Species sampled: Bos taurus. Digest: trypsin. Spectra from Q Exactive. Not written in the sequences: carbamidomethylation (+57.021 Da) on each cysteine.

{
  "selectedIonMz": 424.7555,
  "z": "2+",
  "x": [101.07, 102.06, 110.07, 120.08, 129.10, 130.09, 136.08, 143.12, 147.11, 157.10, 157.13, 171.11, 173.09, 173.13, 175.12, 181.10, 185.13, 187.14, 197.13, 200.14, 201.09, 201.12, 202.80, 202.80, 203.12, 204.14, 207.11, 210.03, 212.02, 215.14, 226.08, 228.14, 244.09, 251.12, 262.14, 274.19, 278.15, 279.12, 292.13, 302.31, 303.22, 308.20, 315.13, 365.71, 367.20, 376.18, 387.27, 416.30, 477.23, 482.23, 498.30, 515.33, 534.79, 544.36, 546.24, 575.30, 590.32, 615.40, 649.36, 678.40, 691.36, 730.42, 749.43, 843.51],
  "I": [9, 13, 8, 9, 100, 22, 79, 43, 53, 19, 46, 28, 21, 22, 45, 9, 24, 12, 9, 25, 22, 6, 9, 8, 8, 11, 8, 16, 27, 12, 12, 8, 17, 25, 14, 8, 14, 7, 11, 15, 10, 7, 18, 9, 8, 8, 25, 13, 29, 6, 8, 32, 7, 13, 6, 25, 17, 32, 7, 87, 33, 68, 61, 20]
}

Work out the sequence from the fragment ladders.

The precursor's neutral mass is 847.496 Da, given m/z 424.7555 and charge 2+.

y series, reading in from the C-terminus, initial value water plus a proton (19.018):
y1 175.12: +156.10 = R
y2 274.19: +99.07 = V
y3 387.27: +113.08 = L/I
y4 515.33: +128.06 = Q
y5 678.40: +163.07 = Y
y6 749.43: +71.03 = A
Last y ion to whole peptide (MH+): 99.07 = V

For the matched peptide, VAYQLVR, the calculated mass is 847.492 Da. Caveat: nothing in these steps tells L from I.

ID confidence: 99%
Assigned peaks:
678.40  y5
136.08  imm. Y
749.43  y6
175.12  y1
143.12  a2
515.33  y4
171.11  b2
387.27  y3
101.07  imm. Q
498.30  y4-NH3
274.19  y2